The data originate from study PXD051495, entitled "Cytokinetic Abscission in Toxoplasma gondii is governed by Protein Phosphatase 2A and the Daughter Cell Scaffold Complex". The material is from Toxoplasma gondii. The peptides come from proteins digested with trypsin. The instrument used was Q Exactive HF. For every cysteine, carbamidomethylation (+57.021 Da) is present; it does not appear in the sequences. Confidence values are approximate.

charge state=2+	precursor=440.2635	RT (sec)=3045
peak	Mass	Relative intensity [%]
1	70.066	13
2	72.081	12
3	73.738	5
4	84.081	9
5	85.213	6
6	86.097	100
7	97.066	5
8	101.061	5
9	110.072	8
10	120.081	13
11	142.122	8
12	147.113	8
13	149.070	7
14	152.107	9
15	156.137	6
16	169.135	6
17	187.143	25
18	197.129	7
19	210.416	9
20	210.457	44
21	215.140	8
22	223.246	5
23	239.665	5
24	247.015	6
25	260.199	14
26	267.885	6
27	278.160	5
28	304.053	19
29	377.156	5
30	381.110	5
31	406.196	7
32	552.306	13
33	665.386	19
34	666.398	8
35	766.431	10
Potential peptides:
1. LTLYELK [99%]
Modifications: none
Precursor error: +1.3 ppm
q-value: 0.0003
Source protein: Phosphotransferase enzyme family protein (TGME49_320630, A0A125YIW4)
Location: 610-616
Taxon: Toxoplasma gondii
Observed mass: 878.512 Da
Annotated peaks:
immonium L/I: 86.097
a2: 187.143
y5: 665.386
y2: 260.199
y4: 552.306
y6: 766.431
immonium K-17: 84.081
y1: 147.113
b2: 215.140
b2-18: 197.129
int LYE: 406.196